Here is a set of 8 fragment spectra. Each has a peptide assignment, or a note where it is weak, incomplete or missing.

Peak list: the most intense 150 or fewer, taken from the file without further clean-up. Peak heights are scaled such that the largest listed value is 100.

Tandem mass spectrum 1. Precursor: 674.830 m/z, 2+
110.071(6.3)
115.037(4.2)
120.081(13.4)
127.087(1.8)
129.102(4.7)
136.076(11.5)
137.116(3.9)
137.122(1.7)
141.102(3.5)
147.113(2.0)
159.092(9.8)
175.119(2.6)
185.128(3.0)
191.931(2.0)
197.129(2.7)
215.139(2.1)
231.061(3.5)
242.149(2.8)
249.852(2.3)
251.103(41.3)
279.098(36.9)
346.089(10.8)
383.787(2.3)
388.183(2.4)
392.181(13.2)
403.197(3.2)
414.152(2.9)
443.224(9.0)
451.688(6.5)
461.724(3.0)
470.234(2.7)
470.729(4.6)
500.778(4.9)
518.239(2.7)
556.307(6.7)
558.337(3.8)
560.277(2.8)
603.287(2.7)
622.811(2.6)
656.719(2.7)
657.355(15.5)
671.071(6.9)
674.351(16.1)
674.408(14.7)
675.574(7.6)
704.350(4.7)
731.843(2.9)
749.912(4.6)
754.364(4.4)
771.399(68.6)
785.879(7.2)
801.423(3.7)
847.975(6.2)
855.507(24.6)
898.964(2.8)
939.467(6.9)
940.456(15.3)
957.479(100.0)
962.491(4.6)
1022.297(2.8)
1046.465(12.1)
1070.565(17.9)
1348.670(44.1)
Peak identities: 185.128 (y1 +R[+10.0083]), 242.149 (y2 +G), 443.224 (y4 +NS), 556.307 (y5 +L), 657.355 (y6 +T), 771.399 (y7 +N), 957.479 (y8 +W), 1070.565 (y9 +I), 279.098 (b2 +DY), 392.181 (b3 +I), 939.467 (y8-H2O), 940.456 (y8-NH3), 470.234 (y8-H2O 2+), 470.729 (y8-NH3 2+), 251.103 (a2), 197.129 (TL-H2O internal), 215.139 (TL internal), 136.076 (imm(Y)), 159.092 (imm(W))
Assignment: DYIWNTLNSGR[+10.0083]
How sure: 99%

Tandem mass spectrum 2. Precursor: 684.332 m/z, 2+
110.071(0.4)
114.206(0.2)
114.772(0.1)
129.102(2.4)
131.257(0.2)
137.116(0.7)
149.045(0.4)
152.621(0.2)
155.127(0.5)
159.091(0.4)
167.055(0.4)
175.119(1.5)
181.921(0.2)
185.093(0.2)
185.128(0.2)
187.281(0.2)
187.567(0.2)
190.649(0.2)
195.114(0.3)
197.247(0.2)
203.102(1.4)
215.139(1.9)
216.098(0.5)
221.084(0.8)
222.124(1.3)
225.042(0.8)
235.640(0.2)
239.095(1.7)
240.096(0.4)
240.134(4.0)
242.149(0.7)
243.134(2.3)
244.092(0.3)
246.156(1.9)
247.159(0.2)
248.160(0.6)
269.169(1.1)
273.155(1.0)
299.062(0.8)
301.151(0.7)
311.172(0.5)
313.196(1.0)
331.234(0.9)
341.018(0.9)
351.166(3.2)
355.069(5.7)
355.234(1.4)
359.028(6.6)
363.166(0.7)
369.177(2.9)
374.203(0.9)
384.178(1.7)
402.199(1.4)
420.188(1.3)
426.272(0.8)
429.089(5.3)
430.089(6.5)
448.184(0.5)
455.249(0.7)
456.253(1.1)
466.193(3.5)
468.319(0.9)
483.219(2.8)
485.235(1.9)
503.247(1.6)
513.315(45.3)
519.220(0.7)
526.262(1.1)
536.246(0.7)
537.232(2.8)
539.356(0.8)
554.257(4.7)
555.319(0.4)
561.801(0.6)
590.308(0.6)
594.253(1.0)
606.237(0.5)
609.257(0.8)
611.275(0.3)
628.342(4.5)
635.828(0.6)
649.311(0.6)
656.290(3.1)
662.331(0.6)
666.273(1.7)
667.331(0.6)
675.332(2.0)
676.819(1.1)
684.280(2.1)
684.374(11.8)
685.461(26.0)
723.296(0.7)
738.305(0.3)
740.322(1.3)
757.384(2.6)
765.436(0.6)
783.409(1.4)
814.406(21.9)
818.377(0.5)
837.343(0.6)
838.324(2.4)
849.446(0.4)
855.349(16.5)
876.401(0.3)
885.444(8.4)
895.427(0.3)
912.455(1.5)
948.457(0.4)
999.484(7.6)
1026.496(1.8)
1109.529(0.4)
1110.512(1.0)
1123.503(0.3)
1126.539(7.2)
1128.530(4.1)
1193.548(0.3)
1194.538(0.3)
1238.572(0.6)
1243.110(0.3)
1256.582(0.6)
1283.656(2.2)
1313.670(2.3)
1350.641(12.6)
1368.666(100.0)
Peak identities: none made
Assignment: no reliable match

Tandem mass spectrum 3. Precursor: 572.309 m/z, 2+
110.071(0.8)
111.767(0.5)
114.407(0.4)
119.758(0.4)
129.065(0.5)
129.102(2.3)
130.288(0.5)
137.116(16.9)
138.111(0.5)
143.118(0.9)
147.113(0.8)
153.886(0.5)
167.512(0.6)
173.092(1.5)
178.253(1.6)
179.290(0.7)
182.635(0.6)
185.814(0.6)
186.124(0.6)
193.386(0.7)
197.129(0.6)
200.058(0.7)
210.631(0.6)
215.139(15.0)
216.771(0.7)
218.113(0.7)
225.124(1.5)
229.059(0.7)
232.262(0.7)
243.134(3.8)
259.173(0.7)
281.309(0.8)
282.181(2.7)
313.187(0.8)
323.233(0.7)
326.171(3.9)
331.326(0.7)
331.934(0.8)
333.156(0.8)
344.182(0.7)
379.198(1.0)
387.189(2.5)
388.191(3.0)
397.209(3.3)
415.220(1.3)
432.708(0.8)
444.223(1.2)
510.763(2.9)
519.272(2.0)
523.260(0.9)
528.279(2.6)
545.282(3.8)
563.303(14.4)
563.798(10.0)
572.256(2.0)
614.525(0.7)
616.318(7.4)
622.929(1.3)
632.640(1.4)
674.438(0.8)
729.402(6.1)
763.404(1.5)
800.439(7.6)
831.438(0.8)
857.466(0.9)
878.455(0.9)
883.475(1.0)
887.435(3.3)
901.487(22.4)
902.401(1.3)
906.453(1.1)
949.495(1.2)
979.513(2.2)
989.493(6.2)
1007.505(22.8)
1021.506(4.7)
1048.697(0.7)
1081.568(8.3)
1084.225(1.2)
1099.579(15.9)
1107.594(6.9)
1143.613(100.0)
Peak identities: 147.113 (y1 +K), 379.198 (y3 +TM), 545.282 (y5 +PS[-18.0106]), 616.318 (y6 +A), 729.402 (y7 +L), 800.439 (y8 +A), 901.487 (y9 +T), 243.134 (b2 +EI), 344.182 (b3 +T), 415.220 (b4 +A), 129.102 (y1-H2O), 883.475 (y9-H2O), 225.124 (b2-H2O), 326.171 (b3-H2O), 397.209 (b4-H2O), 979.513 (b10-H2O), 215.139 (a2), 563.303 (precursor-H2O 2+), 1143.613 (precursor), 282.181 (LAP internal)
Assignment: EITALAPS[-18.0106]TMK
How sure: 55%
Also possible: EITALAPST[-18.0106]MK (prob. 30%); none of these (prob. 15%)
Positional isomers that this scan does not fully resolve.

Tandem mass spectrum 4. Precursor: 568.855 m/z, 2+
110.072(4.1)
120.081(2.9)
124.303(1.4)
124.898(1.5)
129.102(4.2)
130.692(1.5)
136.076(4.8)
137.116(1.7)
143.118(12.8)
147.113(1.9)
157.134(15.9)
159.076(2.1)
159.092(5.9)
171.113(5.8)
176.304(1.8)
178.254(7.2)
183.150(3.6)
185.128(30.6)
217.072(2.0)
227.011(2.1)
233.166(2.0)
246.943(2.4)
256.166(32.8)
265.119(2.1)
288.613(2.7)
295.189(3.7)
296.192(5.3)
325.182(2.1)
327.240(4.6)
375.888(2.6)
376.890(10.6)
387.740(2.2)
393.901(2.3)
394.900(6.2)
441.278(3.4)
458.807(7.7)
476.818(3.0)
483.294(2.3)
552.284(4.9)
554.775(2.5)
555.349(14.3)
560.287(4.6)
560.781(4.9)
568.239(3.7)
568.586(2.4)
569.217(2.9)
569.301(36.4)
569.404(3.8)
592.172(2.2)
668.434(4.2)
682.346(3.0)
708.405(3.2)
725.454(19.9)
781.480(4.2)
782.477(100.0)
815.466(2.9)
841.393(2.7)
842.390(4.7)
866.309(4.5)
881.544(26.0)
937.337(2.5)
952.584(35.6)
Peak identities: 555.349 (y5), 668.434 (y6 +L), 725.454 (y7 +G), 782.477 (y8 +G), 881.544 (y9 +V), 441.278 (y9 2+), 185.128 (b2 +AL), 256.166 (b3 +A), 952.584 (b11), 708.405 (b9-H2O), 157.134 (a2), 143.118 (AV-CO internal), 171.113 (AV internal)
Assignment: ALAVGGLGSIIR[+10.0083]
How sure: 99%

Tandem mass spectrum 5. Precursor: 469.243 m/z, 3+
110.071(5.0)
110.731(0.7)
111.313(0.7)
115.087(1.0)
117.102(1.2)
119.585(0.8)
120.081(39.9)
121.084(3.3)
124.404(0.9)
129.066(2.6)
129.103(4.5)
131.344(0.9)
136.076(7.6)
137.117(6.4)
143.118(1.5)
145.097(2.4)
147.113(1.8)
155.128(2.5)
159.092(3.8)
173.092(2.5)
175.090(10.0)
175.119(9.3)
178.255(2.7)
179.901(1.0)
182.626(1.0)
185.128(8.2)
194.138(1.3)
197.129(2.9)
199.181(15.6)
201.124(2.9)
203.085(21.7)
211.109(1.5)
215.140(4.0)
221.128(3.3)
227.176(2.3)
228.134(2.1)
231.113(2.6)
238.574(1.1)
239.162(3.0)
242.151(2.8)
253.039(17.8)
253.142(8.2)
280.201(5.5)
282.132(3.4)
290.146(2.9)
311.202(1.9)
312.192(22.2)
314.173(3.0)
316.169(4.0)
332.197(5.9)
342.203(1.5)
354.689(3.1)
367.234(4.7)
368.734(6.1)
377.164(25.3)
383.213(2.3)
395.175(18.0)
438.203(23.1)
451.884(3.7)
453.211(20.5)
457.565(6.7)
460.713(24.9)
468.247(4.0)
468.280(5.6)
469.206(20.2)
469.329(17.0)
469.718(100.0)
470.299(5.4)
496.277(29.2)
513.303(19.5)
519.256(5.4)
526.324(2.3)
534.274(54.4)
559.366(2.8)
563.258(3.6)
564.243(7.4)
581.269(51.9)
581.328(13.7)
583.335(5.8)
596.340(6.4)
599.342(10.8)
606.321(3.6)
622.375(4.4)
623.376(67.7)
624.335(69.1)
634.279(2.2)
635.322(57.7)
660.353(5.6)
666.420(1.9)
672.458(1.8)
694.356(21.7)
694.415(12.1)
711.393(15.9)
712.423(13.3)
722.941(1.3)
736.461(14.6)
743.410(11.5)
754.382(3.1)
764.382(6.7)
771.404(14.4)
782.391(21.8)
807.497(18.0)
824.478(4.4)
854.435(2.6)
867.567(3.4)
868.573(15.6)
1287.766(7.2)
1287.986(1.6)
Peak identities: 185.128 (y1 +R[+10.0083]), 332.197 (y2 +F), 534.274 (y4 +AM), 635.322 (y5 +T), 782.391 (y6 +F), 280.201 (b2 +R[+10.0083]I), 367.234 (b3 +S), 496.277 (b4 +E), 624.335 (b5 +Q), 771.404 (b6 +F), 764.382 (y6-H2O), 606.321 (b5-H2O), 754.382 (b6-NH3), 854.435 (b7-H2O), 468.280 (a4), 596.340 (a5), 743.410 (a6), 120.081 (imm(F)), 121.084 (imm(F) iso1)
Assignment: R[+10.0083]ISEQFTAMFR[+10.0083]
How sure: 99%

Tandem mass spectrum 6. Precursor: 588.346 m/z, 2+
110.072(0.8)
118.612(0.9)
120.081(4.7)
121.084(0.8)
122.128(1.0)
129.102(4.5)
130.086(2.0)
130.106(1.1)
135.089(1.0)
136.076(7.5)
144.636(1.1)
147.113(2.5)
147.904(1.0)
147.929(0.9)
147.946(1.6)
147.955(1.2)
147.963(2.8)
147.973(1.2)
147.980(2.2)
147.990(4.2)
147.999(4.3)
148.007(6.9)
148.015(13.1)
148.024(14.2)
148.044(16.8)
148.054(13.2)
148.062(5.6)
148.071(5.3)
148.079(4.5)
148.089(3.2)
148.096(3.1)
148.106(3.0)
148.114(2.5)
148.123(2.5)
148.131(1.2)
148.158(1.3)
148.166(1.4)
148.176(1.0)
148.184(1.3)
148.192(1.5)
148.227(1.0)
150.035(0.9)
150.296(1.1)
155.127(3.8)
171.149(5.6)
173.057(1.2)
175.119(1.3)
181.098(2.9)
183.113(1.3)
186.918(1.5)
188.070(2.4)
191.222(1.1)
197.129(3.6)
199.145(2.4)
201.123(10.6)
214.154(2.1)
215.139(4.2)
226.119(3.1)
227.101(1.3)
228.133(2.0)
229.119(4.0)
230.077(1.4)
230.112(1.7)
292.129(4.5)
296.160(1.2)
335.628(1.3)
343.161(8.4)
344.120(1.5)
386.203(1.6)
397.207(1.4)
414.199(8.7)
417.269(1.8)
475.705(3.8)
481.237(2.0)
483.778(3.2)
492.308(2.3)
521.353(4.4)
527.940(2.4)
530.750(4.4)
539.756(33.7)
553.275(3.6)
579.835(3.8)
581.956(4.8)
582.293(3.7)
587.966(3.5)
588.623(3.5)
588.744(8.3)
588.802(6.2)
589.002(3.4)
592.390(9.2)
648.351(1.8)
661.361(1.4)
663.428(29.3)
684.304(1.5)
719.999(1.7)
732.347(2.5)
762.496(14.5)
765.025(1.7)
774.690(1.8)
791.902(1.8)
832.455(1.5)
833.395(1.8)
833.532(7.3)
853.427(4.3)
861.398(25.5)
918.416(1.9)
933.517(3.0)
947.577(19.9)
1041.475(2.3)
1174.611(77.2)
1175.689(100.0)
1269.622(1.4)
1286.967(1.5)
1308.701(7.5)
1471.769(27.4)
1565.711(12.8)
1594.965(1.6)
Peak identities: 155.127 (y1 +K[+8.0142]), 521.353 (y4 +SLR[+10.0083]), 592.390 (y5 +A), 663.428 (y6 +A), 762.496 (y7 +V), 833.532 (y8 +A), 417.269 (y8 2+), 947.577 (y9 +N), 229.119 (b2 +DI), 343.161 (b3 +N), 414.199 (b4 +A), 201.123 (a2), 386.203 (a4), 579.835 (precursor-NH3 2+), 1175.689 (precursor)
Assignment: DINAVAASLR[+10.0083]K[+8.0142]
How sure: 99%

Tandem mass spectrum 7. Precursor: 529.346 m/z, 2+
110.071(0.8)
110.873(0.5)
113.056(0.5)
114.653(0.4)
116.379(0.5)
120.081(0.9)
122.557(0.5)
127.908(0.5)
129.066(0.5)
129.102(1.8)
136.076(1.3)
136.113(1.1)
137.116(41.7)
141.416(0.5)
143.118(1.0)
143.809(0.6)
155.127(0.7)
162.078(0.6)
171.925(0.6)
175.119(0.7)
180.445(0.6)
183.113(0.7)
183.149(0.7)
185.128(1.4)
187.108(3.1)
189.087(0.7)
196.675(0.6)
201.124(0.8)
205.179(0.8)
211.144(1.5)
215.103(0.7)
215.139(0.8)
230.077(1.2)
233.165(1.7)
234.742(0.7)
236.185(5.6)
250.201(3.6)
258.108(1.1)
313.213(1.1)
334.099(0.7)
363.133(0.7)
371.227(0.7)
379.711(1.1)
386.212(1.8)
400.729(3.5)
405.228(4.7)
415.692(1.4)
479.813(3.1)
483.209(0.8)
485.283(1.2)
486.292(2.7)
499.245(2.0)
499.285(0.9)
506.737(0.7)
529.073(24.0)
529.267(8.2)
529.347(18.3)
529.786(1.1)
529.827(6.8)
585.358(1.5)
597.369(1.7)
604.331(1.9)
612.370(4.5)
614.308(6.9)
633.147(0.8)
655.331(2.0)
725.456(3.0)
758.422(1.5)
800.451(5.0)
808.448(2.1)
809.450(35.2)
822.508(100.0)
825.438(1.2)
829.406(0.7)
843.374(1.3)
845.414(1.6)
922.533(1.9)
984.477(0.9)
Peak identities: 185.128 (y1 +R[+10.0083]), 371.227 (y3 +VS), 499.285 (y4 +Q), 612.370 (y5 +L), 725.456 (y6 +L), 822.508 (y7 +P), 479.813 (y8 2+ +K[+8.0142]), 236.185 (b2 +VK[+8.0142]), 529.347 (precursor 2+), 183.149 (PL-CO internal), 187.108 (VS internal), 211.144 (PL internal)
Assignment: VK[+8.0142]PLLQVSR[+10.0083]
How sure: 99%

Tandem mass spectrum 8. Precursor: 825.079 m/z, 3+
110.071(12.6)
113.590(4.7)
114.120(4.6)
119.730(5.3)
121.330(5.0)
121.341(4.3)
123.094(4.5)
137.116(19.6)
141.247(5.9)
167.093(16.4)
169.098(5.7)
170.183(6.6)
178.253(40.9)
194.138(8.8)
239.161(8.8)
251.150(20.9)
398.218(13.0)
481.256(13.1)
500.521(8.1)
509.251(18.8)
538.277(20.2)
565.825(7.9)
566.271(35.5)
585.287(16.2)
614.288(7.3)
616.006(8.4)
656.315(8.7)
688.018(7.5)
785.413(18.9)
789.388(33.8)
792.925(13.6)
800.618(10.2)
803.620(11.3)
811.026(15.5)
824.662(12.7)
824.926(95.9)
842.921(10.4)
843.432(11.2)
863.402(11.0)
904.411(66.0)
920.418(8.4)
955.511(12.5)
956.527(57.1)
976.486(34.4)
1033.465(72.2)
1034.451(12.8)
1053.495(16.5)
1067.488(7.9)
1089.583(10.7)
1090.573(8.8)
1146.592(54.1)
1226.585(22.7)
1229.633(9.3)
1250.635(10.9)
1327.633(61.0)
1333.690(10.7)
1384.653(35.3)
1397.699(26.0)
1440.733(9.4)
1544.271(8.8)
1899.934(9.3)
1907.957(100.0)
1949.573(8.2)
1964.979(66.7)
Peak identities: none made
Assignment: unidentified

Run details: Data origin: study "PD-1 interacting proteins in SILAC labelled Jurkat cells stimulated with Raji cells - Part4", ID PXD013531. The biological source of the sample is Homo sapiens. Digestion: trypsin. Data acquired on Orbitrap Fusion Lumos. Fragment m/z values are singly charged equivalents where a charge could be assigned, and as recorded otherwise.